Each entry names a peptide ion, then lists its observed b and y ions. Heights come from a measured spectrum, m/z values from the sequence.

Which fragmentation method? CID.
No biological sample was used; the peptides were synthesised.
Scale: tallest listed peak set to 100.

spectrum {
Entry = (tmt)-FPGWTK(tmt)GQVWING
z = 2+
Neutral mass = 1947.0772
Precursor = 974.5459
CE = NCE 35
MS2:
    377.239|19 b1
    474.291|3 b2
    489.246|3 y4
    531.313|3 b3
    588.314|5 y5
    616.863|6 b7^2
    680.893|29 b8^2
    709.393|3 y10^2
    716.373|22 y6
    717.392|6 b4
    730.427|70 b9^2
    737.904|2 y11^2
    773.394|6 y7
    786.430|84 y12^2
    818.440|5 b5
    823.466|100 b10^2
    880.008|92 b11^2
    937.030|56 b12^2
    1130.652|9 y8
    1175.698|4 b6
    1231.700|11 y9
    1232.719|6 b7
    1360.778|3 b8
    1417.779|1 y10
    1459.846|6 b9
    1474.800|2 y11
    1571.853|31 y12
    1645.926|1 b10
}

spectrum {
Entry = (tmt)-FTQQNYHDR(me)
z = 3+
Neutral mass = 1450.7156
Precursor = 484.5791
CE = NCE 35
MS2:
    189.135|55 y1
    221.114|19 y3^2
    302.646|16 y4^2
    304.162|32 y2
    359.667|14 y5^2
    377.239|29 b1
    423.696|8 y6^2
    441.220|100 y3
    478.286|32 b2
    538.249|5 y8^2
    574.788|10 b7^2
    604.284|59 y4
    606.345|63 b3
    632.301|48 b8^2
    718.327|51 y5
    734.403|25 b4
    846.385|8 y6
    848.446|27 b5
    1011.510|7 b6
}

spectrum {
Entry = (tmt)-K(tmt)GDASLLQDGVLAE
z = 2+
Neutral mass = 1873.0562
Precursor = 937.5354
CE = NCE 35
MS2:
    572.361|6 b7^2
    587.428|3 b1
    603.298|2 y6
    636.390|14 b8^2
    693.903|100 b9^2
    722.414|12 b10^2
    731.357|2 y7
    759.477|14 b3
    771.948|36 b11^2
    828.490|40 b12^2
    830.514|2 b4
    844.441|2 y8
    864.009|45 b13^2
    917.546|2 b5
    1030.630|5 b6
    1115.594|2 y11
    1143.714|8 b7
    1271.772|11 b8
    1386.799|3 b9
}

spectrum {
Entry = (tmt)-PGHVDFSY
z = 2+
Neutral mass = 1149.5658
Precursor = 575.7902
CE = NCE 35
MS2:
    182.081|3 y1
    269.113|14 y2
    310.690|9 b4^2
    368.203|66 b5^2
    384.244|3 b2
    412.682|2 y7^2
    416.182|9 y3
    441.737|76 b6^2
    485.253|100 b7^2
    521.303|24 b3
    531.209|5 y4
    620.372|34 b4
    630.277|3 y5
    735.399|34 b5
    767.336|2 y6
    882.467|17 b6
    969.499|3 b7
}

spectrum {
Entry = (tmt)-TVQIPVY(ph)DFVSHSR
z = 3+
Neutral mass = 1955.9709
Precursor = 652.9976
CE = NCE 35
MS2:
    243.625|1 y4^2
    262.151|8 y2
    331.218|3 b1
    366.693|3 y6^2
    399.210|9 y3
    424.206|2 y7^2
    430.286|9 b2
    486.242|33 y4
    545.721|11 y8^2
    558.345|61 b3
    585.310|17 y5
    595.255|8 y9^2
    643.782|64 y10^2
    671.429|100 b4
    700.324|7 y11^2
    732.379|10 y6
    764.353|2 y12^2
    768.482|2 b5
    813.887|3 y13^2
    847.406|14 y7
    848.421|7 b12^2
    867.550|7 b6
    891.937|7 b13^2
    1090.435|13 y8
    1110.580|1 b7
    1189.504|4 y9
    1225.607|9 b8
    1286.557|14 y10
    1372.675|2 b9
}

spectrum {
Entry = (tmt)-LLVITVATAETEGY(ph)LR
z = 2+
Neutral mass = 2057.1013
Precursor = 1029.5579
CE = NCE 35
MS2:
    343.254|36 b1
    456.338|75 b2
    509.716|3 y8^2
    531.233|5 y3
    555.407|100 b3
    560.240|15 y9^2
    588.254|42 y4
    595.758|3 y10^2
    645.292|3 y11^2
    668.491|86 b4
    695.816|5 y12^2
    717.297|8 y5
    752.358|16 y13^2
    769.539|70 b5
    801.892|8 y14^2
    818.344|56 y6
    858.434|63 y15^2
    868.607|55 b6
    939.644|68 b7
    947.387|36 y7
    1018.424|40 y8
    1040.692|24 b8
    1111.729|11 b9
    1119.472|58 y9
    1190.509|92 y10
    1240.771|32 b10
    1289.577|44 y11
    1341.819|8 b11
    1390.625|88 y12
    1470.862|11 b12
    1503.709|67 y13
    1527.883|4 b13
    1602.777|31 y14
    1715.862|31 y15
    1770.913|5 b14
    1883.997|14 b15
}

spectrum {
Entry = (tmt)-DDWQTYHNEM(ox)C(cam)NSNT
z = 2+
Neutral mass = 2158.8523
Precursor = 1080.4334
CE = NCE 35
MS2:
    345.197|10 b1
    435.183|1 y4
    460.224|55 b2
    588.270|1 b7^2
    595.214|5 y5
    643.232|1 y10^2
    645.291|5 b8^2
    646.303|15 b3
    709.812|15 b9^2
    742.249|10 y6
    774.362|45 b4
    783.330|11 b10^2
    863.345|17 b11^2
    871.292|4 y7
    875.410|39 b5
    908.339|1 y14^2
    920.367|41 b12^2
    963.883|35 b13^2
    985.335|18 y8
    1020.904|100 b14^2
    1038.473|77 b6
    1122.394|49 y9
    1175.532|66 b7
    1285.457|14 y10
    1289.575|36 b8
    1386.505|17 y11
    1418.617|37 b9
    1514.563|3 y12
    1565.653|10 b10
    1700.643|23 y13
    1815.670|6 y14
}